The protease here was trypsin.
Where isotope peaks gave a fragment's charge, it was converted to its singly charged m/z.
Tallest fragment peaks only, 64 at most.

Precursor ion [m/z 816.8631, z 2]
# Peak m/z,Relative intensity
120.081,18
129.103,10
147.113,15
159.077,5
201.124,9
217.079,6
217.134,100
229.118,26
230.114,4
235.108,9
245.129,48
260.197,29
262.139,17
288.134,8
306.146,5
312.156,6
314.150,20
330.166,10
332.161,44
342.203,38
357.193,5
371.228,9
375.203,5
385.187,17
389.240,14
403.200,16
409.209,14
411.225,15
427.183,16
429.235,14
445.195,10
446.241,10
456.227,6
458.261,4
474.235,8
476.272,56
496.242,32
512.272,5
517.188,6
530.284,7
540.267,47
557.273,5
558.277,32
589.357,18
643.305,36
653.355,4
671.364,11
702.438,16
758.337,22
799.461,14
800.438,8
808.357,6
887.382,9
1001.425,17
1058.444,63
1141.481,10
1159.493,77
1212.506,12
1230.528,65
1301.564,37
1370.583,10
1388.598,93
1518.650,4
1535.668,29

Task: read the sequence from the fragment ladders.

Charge 2+ and m/z 816.8631 put the neutral mass of the precursor at 1631.712 Da.

Starting from water plus a proton (19.018), the y series reads from the C-terminus:
y1 147.113: +128.095 = K
y2 262.139: +115.026 = D
y3 409.209: +147.070 = F
y4 496.242: +87.033 = S
y5 643.305: +147.063 = F
y6 758.337: +115.032 = D
y7 887.382: +129.045 = E
y8 1001.425: +114.043 = N
y9 1058.444: +57.019 = G
y10 1159.493: +101.049 = T
y11 1230.528: +71.035 = A
y12 1301.564: +71.036 = A
y13 1388.598: +87.034 = S
y14 1535.668: +147.070 = F
From the last y ion up to MH+: 97.05 = P

Series: b; read from: N-terminus; start: a proton (1.007):
b2 245.129: +244.122 = a gap (could be F + P, or L/I + M, in either order)
b3 332.161: +87.032 = S
b4 403.200: +71.039 = A
b5 474.235: +71.035 = A

Result: PFSAATGNEDFSFDK, 1631.710 Da (calculated).

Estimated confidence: firm, 99%
Labelled peaks: 120.081: immonium F | 129.103: y1-H2O | 147.113: y1 | 159.077: int. SA | 217.134: a2 | 230.114: int. SAA | 235.108: int. FS | 245.129: b2 | 262.139: y2 | 288.134: int. FSA-H2O | 306.146: int. FSA | 314.150: b3-H2O | 332.161: b3 | 375.203: a4 | 385.187: b4-H2O | 403.200: b4 | 409.209: y3 | 446.241: a5 | 456.227: b5-H2O | 474.235: b5 | 496.242: y4 | 557.273: b6-H2O | 643.305: y5 | 758.337: y6 | 808.357: parent-NH3 2+ | 887.382: y7 | 1001.425: y8 | 1058.444: y9 | 1141.481: y10-H2O | 1159.493: y10 | 1230.528: y11 | 1301.564: y12 | 1370.583: y13-H2O | 1388.598: y13 | 1518.650: y14-NH3 | 1535.668: y14